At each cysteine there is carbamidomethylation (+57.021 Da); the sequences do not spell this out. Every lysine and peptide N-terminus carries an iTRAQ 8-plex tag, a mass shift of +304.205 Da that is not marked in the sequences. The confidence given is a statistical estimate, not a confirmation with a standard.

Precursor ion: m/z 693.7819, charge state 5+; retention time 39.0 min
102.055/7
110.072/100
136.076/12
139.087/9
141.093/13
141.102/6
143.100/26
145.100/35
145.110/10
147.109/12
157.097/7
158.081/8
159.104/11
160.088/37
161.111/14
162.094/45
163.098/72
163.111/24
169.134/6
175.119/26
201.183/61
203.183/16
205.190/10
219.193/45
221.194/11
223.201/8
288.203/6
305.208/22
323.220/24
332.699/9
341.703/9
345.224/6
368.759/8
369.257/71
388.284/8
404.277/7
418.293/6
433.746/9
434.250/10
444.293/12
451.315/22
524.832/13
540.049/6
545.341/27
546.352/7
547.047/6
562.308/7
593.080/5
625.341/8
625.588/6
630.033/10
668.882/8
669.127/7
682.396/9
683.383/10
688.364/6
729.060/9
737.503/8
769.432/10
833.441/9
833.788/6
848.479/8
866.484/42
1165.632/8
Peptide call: KPVDEYKDCHLAQ(deam)VPSHTVVAR as its M+2 isotope - 85%
PTMs: deamidation on Q13
Chemical formula: C132[13C]21H248N41[15N]3O44S
Calculated monoisotopic mass: 3461.8857 Da
Share of listed intensity explained: 39%
Cleavages seen: 14 of 21
From protein: Serotransferrin (TF, P02787)
Position in protein: 252-273
Taxon: Homo sapiens
Annotation: 102.055 -> imm. E, 110.072 -> imm. H, 136.076 -> imm. Y, 175.119 -> y1, 332.699 -> y6-18^2, 341.703 -> y6^2, 345.224 -> y3, 369.257 -> b1^2, 433.746 -> y8^2, 434.250 -> y8^2+i, 444.293 -> y4, 524.832 -> b4^2, 545.341 -> y5, 630.033 -> b8^3, 682.396 -> y6, 683.383 -> b9^3, 729.060 -> b10^3, 737.503 -> b1, 769.432 -> y7, 833.441 -> b13^3, 848.479 -> y8-18, 866.484 -> y8, 1165.632 -> y11

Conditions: The sample analysed here came from Homo sapiens. Conditions of this sample: material: uterosacral ligament connective tissue. The peptides come from proteins digested with trypsin. Data acquired on Q Exactive.